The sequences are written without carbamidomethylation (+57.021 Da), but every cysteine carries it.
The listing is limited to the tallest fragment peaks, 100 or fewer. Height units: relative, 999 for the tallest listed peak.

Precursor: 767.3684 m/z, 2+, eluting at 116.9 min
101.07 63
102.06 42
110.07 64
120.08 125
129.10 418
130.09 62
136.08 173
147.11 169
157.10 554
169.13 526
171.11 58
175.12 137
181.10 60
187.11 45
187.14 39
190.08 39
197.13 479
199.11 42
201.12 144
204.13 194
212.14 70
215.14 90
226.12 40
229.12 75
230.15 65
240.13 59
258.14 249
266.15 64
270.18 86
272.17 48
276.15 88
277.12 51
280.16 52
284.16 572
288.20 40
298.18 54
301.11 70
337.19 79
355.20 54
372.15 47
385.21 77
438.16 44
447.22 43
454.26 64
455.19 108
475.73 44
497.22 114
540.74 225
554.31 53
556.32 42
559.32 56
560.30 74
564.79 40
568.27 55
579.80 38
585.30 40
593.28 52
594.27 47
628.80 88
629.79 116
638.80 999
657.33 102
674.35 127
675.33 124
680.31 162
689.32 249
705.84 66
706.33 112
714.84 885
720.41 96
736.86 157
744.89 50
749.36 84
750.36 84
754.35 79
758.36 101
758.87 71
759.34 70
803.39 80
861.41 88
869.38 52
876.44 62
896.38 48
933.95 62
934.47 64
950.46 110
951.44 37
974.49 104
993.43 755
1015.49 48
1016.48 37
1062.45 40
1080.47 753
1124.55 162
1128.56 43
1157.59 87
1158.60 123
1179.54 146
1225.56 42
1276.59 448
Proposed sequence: [Carbamyl]-LTPVSPESSSTEEK (confident, 99%)
Calculated mass: 1532.7206 Da; Precursor error: +1.1 ppm; Matched intensity: 59%; Bond coverage: 10 of 13; Protein match: Sequestosome-1 (SQSTM1, Q13501); Location: 268-281; Measured neutral mass: 1532.722 Da; Order not fixed by the main ion series: E7-S8, S10-E12
Fragment matches:
- y(12)^2, 638.80
- y(9), 993.43
- y(10), 1080.47
- internal-PVS, 284.16
- b(1), 157.10
- internal-PV-CO, 169.13
- internal-PV, 197.13
- y(12), 1276.59
- a(1), 129.10
- b(2), 258.14
- y(13)^2, 689.32
- y(10)^2, 540.74
- y(1), 147.11
- y(6), 680.31
- y(11), 1179.54
- y(12)-H2O^2, 629.79
- y(9)^2, 497.22
- precursor-H2O^2, 758.36
- y(2), 276.15
- b(3)-H2O, 337.19
- internal-TPVS, 385.21
- a(2), 230.15
- internal-PVS-H2O, 266.15
- b(4), 454.26
- y(1)-NH3, 130.09
- internal-TP-H2O, 181.10
- b(2)-H2O, 240.13
- internal-TP-CO, 171.11
- internal-TPV, 298.18
- b(3), 355.20
- y(5), 593.28
- internal-TPV-H2O, 280.16
- y(8), 896.38
- internal-VS, 187.11
- internal-TP, 199.11
- E immonium, 102.06
- y(10)-H2O, 1062.45

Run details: The sample originates from Homo sapiens. Protease used: trypsin. Peptides were fragmented with HCD.